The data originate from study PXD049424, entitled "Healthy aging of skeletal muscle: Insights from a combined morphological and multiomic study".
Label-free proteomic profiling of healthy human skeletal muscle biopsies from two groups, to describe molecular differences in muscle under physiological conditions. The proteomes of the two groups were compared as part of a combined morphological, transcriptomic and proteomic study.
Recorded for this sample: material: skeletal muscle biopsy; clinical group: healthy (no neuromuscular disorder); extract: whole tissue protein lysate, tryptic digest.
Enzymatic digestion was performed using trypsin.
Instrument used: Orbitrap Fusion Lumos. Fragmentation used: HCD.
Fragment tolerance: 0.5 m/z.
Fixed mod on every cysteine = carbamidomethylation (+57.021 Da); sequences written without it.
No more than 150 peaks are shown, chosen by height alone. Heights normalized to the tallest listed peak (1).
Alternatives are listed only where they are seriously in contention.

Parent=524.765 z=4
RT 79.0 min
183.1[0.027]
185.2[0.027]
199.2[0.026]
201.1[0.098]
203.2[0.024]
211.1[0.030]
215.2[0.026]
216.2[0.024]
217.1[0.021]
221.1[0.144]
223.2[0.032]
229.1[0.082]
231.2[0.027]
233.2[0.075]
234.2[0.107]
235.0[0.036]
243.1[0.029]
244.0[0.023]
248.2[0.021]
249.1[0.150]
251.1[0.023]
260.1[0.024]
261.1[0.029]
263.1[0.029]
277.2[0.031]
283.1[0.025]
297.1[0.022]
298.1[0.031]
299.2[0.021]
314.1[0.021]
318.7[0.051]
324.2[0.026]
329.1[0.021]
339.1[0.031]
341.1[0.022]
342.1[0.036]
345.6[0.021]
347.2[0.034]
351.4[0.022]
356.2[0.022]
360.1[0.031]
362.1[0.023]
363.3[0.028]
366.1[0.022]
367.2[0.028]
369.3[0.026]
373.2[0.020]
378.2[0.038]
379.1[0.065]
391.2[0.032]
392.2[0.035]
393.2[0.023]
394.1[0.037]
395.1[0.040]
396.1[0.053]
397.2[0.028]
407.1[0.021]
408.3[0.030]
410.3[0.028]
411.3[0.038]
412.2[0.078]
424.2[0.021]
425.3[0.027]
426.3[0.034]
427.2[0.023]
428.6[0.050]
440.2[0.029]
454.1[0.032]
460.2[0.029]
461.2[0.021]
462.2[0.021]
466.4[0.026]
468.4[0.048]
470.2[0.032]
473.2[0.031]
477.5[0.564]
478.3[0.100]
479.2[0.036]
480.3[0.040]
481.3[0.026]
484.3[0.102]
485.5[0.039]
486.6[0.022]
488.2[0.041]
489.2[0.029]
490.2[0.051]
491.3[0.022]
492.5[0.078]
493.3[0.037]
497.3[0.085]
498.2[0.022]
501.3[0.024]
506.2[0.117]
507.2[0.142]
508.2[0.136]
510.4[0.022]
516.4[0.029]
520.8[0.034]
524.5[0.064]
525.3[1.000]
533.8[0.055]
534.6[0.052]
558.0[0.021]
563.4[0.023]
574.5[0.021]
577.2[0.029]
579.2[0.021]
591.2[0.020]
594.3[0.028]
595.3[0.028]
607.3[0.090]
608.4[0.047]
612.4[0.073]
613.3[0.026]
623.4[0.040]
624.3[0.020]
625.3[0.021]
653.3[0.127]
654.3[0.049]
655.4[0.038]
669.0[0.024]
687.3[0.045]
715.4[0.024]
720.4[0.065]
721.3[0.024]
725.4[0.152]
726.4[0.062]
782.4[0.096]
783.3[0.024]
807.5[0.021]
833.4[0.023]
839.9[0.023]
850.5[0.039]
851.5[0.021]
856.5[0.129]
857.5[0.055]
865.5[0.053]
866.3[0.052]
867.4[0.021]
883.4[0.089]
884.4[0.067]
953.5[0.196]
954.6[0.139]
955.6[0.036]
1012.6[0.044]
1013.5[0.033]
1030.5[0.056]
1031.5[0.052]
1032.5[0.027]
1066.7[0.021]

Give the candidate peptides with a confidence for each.
KMMDFETFLPMLQHISK - 99%

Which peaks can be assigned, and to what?
mz,ion
234.2,y2+
260.1,b2+
347.2,y3+
391.2,b3+
468.4,y8-H2O++
477.5,y8++
484.3,y4+
485.5,y4+ M+1
506.2,b4+
533.8,y9++
607.3,y10++ or y15-H2O+++
612.4,y5+
613.3,y5+ M+1
653.3,b5+
654.3,b5+ M+1
725.4,y6+
726.4,y6+ M+1
782.4,b6+
783.3,b6+ M+1
856.5,y7+
857.5,y7+ M+1
865.5,b7-H2O+
883.4,b7+
953.5,y8+
954.6,y8+ M+1
1030.5,b8+
1066.7,y9+